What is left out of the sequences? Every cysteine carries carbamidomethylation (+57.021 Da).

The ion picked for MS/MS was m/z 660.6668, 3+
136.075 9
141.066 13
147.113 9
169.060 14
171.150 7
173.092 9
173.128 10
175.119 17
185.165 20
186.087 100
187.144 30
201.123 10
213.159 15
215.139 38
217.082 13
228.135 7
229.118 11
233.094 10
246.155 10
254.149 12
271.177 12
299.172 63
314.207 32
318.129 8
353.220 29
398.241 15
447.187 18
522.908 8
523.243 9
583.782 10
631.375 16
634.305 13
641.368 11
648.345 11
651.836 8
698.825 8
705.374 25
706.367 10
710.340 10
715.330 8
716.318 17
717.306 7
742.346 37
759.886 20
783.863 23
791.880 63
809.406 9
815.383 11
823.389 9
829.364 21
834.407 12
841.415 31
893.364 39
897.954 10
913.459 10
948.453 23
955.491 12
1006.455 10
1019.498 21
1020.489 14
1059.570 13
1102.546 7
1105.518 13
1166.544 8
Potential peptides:
1. ANLVVSETFANEGPTM[Oxidation]KR (99%)
Elemental formula: C84H138N24O29S
Matched intensity: 51%
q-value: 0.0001
Peaks accounted for: b2 186.087 | y14²⁺ 791.880 | b3 299.172 | y13²⁺ 742.346 | y15²⁺ 841.415 | y6 705.374 | y8 948.453 | y9 1019.498 | internal-LV-CO 185.165 | y1 175.119 | internal-LV 213.159 | b4 398.241 | b2-NH3 169.060 | internal-SE 217.082 | y11²⁺ 634.305 | y9-CH4SO 955.491 | a3 271.177 | y7 834.407 | y5 648.345 | y6-CH4SO 641.368 | y10²⁺ 583.782 | y16²⁺ 897.954 | y10 1166.544 | y12²⁺ 698.825 | internal-SET 318.129 | internal-NL 228.135
Probable co-eluting peptide: TIVLPETEDM[Oxidation]R, 2+, precursor 660.33. Ions: b2 215.139 | b3 314.207 | y7 893.364 | y8 1006.455 | y9 1105.518

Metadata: Enzyme: trypsin.